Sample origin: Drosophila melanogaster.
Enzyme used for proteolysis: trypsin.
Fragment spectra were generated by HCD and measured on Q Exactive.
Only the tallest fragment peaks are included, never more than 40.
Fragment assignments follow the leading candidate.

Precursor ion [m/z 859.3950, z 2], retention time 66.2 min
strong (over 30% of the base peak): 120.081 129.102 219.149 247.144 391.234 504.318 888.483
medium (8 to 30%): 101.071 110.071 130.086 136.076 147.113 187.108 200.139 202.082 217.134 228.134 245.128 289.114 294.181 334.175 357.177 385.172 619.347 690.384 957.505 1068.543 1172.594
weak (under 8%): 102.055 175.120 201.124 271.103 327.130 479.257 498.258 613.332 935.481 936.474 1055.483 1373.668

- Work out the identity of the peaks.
  101.071 is Imm-Q | 120.081 is Imm-F | 129.102 is y1-H2O | 130.086 is y1-NH3 | 147.113 is y1 | 202.082 is int SN | 217.134 is int PF-CO | 219.149 is a2 | 245.128 is int PF | 247.144 is b2 | 271.103 is int SNS-H2O | 289.114 is int SNS | 294.181 is y2 | 334.175 is b3 | 385.172 is int PTAD | 391.234 is y3 | 479.257 is y9-H3PO4²⁺ | 498.258 is int PTADL | 504.318 is y4 | 619.347 is y5 | 690.384 is y6 | 888.483 is y8 | 957.505 is y9-H3PO4 | 1055.483 is y9 | 1172.594 is y11-H3PO4 | 1373.668 is y13-H3PO4

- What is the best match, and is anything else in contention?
  VFSNSQS[Phospho]PTADLPFK
Confidence: very high

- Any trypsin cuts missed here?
  Missed cleavages: none.